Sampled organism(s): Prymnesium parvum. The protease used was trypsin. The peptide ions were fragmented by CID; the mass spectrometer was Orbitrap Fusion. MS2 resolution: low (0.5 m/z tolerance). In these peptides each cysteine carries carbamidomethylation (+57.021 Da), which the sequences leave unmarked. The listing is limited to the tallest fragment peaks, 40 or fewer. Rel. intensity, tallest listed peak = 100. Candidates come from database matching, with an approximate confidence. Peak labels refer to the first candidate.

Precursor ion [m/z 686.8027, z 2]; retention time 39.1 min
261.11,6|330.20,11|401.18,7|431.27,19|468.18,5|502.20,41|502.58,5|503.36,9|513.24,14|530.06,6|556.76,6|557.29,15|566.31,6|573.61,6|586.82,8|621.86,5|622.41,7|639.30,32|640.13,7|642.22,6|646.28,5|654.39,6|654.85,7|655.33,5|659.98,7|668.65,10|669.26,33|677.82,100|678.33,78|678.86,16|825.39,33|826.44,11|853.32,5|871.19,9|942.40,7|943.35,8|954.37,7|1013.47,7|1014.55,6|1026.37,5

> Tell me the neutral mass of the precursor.
The value is 1371.591 Da, the product of (m/z − 1.00728) and 2.

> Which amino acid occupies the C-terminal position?
Arginine, i.e. R.

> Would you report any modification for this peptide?
No, none to report.

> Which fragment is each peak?
677.82 -> parent-H2O++, 502.20 -> y5, 825.39 -> y7, 639.30 -> y6, 431.27 -> y4, 513.24 -> y9++, 826.44 -> y7 iso1, 330.20 -> b3-H2O, 871.19 -> b7, 942.40 -> b8, 640.13 -> y6 iso1, 401.18 -> b4-H2O, 954.37 -> y8, 1013.47 -> b9, 556.76 -> y10++, 530.06 -> b5-H2O, 261.11 -> b2, 853.32 -> b7-H2O

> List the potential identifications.
EMSAEWHAAANR 0.99

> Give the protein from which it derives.
NAD(P) transhydrogenase, mitochondrial (AB1Y20_018514, A0AB34JNV4), residues 259 to 270.